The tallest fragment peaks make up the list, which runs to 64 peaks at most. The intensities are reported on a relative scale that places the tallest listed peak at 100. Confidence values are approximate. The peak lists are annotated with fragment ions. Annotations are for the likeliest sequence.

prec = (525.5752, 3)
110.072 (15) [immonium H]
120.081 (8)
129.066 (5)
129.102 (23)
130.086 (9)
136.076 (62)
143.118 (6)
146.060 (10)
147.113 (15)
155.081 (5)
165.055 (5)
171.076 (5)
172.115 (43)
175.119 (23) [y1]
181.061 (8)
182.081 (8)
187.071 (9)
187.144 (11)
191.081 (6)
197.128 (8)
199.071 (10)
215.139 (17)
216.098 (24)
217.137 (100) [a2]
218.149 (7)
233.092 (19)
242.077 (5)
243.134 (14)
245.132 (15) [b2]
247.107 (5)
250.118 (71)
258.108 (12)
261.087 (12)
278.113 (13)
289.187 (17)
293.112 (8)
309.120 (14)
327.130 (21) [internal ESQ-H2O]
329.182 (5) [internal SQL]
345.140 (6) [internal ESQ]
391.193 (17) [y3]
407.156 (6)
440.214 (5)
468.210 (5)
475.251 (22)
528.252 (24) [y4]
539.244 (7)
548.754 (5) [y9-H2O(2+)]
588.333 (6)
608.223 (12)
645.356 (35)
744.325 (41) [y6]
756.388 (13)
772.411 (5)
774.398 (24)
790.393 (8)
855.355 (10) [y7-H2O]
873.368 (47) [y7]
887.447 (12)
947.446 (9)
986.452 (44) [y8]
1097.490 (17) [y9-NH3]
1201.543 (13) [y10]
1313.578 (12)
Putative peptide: MLESQLESEHSER
Chance of being right: 99%
Close rivals: none in contention
Modifications: none
Molecular formula: C63H103N19O26S
Error: -0.3 ppm
Matched intensity: 37%
Bonds covered: 8 of 12
Observed mass: 1573.704 Da

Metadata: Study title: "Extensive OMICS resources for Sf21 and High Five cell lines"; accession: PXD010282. Species in the dataset: Spodoptera frugiperda and Trichoplusia ni. Sample conditions: strain: Sf21; material: cells; extract: tryptic peptides, high pH reversed-phase prefractionated; method: MaxQuant Andromeda peak list, HCD FTMS. Digest: trypsin. Charge deconvolution was applied to those fragments whose charge was readable.